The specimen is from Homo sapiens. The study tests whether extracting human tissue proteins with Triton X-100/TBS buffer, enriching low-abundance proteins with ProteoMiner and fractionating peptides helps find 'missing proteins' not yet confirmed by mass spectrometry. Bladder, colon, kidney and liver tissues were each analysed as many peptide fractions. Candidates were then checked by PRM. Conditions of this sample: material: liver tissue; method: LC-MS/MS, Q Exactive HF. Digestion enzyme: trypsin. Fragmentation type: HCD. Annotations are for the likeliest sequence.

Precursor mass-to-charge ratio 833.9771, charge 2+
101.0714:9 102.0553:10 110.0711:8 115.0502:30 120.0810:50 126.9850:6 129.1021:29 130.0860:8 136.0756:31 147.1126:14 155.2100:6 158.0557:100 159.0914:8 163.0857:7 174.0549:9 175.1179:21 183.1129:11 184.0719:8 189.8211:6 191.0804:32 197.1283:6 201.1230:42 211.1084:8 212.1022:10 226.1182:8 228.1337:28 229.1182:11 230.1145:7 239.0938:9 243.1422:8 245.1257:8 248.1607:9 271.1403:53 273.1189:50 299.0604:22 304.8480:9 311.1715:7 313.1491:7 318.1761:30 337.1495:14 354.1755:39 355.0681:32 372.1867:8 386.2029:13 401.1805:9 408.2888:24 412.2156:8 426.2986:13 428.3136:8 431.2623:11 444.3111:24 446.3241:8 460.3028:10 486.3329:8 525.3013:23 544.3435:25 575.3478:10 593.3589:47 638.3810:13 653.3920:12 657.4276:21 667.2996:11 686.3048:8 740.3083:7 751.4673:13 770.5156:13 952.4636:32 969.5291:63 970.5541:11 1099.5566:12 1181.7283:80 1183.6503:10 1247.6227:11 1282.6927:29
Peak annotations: 147.11 y1, 318.18 y3, 431.26 y4, 544.34 y5, 657.43 y6, 770.52 y7, 1181.73 y11, 158.06 b1, 271.14 b2, 372.19 b3, 129.10 y1-H2O, 130.09 y1-NH3, 354.18 b3-H2O, 243.14 a2, 313.15 internal TNP, 412.22 internal PNTV, 525.30 internal PNTVI
Best match: [Carbamyl]-NLTNPNTVIILIGNK
Match confidence: secure
Competing matches: none found
Monoisotopic mass: 1665.9414 Da
Mass error: -1.0 ppm
Bonds covered: 10 of 14
Protein: Ras-related protein Rab-14 (RAB14, P61106)
Position in protein: 111-125
Precursor neutral mass: 1665.940 Da